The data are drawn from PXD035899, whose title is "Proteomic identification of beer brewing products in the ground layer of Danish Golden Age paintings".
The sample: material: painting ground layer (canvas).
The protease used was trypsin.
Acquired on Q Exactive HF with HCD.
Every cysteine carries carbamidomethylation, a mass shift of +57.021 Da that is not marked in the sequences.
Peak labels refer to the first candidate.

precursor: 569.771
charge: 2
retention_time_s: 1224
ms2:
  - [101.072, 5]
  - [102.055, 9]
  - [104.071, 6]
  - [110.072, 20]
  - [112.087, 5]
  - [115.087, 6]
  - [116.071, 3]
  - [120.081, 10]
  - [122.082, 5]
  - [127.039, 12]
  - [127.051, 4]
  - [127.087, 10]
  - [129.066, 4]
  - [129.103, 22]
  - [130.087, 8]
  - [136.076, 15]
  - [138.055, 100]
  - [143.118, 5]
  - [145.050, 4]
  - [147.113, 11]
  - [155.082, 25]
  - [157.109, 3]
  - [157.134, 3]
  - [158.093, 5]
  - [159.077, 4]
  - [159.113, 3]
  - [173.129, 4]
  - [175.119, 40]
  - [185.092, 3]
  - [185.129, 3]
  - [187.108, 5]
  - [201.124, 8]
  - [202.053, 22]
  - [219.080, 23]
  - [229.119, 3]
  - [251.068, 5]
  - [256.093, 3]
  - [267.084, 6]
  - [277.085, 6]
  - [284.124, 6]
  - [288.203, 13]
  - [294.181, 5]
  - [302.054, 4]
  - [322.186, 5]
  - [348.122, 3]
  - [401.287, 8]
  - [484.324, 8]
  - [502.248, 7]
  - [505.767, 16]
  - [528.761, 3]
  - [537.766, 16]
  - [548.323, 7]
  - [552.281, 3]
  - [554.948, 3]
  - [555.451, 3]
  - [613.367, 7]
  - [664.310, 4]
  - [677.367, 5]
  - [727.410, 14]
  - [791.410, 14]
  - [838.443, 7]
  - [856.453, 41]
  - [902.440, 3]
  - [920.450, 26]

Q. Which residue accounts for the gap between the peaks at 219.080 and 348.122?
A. Spacing 129.042 -> glutamate (E), residue mass 129.043.

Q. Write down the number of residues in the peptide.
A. It has 9 residues.

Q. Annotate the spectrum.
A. 856.453 = y_7-CH4SO, 175.119 = y_1, 920.450 = y_7, 155.082 = b_2-CH4SO, 219.080 = b_2, 537.766 = precursor-CH4SO 2+, 727.410 = y_6-CH4SO, 791.410 = y_6, 288.203 = y_2, 102.055 = imm E, 484.324 = y_4-CH4SO, 401.287 = y_3, 613.367 = y_5-CH4SO, 548.323 = y_4, 284.124 = b_3-CH4SO, 677.367 = y_5, 112.087 = imm R-NH3, 158.093 = y_1-NH3, 348.122 = b_3, 902.440 = y_7-H2O, 157.109 = y_1-H2O

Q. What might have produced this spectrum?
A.
1. AM(+15.99)ENEM(+15.99)LLR, probability 0.99